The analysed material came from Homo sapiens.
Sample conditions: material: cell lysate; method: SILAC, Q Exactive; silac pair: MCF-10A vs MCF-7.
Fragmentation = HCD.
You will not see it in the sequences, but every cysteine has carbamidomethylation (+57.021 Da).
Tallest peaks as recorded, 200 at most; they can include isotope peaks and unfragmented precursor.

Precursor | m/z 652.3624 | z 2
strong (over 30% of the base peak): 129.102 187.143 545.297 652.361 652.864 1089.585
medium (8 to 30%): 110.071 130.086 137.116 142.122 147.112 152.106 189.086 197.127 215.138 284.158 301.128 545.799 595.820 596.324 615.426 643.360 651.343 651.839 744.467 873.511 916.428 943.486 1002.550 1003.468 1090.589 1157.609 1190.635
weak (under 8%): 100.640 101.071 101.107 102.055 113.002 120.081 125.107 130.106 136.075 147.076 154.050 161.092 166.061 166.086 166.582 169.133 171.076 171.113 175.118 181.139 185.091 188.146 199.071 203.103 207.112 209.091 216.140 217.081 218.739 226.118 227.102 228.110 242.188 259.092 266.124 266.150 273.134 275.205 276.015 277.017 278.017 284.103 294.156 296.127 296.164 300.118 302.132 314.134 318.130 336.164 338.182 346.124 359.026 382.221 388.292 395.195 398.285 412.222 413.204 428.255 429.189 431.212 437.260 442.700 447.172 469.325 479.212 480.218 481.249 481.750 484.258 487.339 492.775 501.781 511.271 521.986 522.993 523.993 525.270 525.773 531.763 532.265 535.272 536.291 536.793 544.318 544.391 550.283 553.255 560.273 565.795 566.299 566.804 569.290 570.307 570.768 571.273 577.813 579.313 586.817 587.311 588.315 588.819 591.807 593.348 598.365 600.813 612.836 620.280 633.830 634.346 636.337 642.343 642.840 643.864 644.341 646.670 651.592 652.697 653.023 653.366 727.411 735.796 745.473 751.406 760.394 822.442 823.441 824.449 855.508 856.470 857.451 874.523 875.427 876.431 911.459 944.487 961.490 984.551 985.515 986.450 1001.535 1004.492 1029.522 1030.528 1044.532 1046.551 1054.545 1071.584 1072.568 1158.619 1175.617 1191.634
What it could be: {"LTSEEEARLKK": "secure"}
Modifications: none | Explained intensity: 65% | Backbone bonds with an ion: 10 of 10 | Measured neutral mass: 1302.710 Da | Order not fixed by the main ion series: none
Peak assignments: 101.107 [K immonium], 102.055 [E immonium], 129.102 [y1-H2O], 130.086 [y1-NH3], 130.106 [y1-H2O isotope], 147.112 [y1], 161.092 [int TS-CO], 171.076 [int TS-H2O], 187.143 [a2], 188.146 [a2 isotope], 189.086 [int TS], 197.127 [b2-H2O], 199.071 [int SE-H2O], 215.138 [b2], 216.140 [b2 isotope], 217.081 [int SE], 259.092 [int EE], 275.205 [y2], 284.158 [b3-H2O], 300.118 [int TSE-H2O], 318.130 [int TSE], 346.124 [int SEE], 388.292 [y3], 398.285 [int RLK], 413.204 [b4-H2O], 428.255 [y7-H2O++], 431.212 [b4], 437.260 [y7++], 447.172 [int TSEE], 469.325 [int ARLK], 492.775 [y8-H2O++], 501.781 [y8++], 536.291 [y9-H2O++], 536.793 [y9-H2O++ isotope], 544.391 [y4], 545.297 [y9++], 545.799 [y9++ isotope], 570.307 [b10-H2O++], 579.313 [b10++], 586.817 [y10-H2O++], 587.311 [y10-NH3++], 595.820 [y10++], 596.324 [y10++ isotope], 615.426 [y5], 643.360 [p-H2O++], 643.864 [p-H2O++ isotope], 652.361 [p++], 652.864 [p++ isotope], 653.366 [p++ 2nd isotope], 744.467 [y6], 745.473 [y6 isotope], 855.508 [y7-H2O], 873.511 [y7], 874.523 [y7 isotope], 916.428 [b8], 984.551 [y8-H2O], 1002.550 [y8], 1029.522 [b9], 1030.528 [b9 isotope], 1071.584 [y9-H2O], 1072.568 [y9-NH3], 1089.585 [y9], 1090.589 [y9 isotope], 1157.609 [b10], 1158.619 [b10 isotope], 1190.635 [y10], 1191.634 [y10 isotope]